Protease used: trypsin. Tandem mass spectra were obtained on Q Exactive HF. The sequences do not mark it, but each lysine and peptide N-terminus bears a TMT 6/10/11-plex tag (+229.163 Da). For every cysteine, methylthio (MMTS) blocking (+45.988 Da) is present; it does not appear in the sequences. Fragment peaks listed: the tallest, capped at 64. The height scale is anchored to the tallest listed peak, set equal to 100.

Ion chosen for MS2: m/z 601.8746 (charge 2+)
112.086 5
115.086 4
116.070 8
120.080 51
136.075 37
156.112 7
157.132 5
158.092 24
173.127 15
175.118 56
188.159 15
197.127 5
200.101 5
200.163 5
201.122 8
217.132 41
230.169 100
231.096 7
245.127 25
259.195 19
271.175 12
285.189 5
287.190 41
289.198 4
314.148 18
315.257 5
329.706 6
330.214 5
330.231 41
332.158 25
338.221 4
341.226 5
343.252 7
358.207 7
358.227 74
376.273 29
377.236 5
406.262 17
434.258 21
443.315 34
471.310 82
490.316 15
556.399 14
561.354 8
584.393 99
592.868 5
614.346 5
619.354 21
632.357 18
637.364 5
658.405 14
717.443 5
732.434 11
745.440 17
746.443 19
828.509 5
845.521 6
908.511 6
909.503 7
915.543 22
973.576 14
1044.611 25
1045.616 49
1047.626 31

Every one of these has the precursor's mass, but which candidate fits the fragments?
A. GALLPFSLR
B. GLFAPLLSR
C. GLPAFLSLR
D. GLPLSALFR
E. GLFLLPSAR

Choice A (GALLPFSLR).

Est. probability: 99%
Assignments: 112.086 immonium R-NH3; 120.080 immonium F; 158.092 y1-NH3; 173.127 internal SL-CO; 175.118 y1; 201.122 internal SL; 217.132 internal PF-CO; 230.169 intact tag; 245.127 internal PF; 259.195 a1; 271.175 y2-NH3; 287.190 b1; 314.148 internal PFS-H2O; 330.231 a2; 332.158 internal PFS; 358.207 y3-NH3; 358.227 b2; 443.315 a3; 471.310 b3; 556.399 a4; 584.393 b4; 592.868 p-H2O++; 619.354 y5; 732.434 y6; 828.509 b6; 845.521 y7; 915.543 b7
Likely also present: GFPTIYFSPANK, 3+, precursor 600.67. Ions: 376.273 y1; 434.258 b2; 490.316 y2; 561.354 y3; 632.357 b4; 658.405 y4; 745.440 b5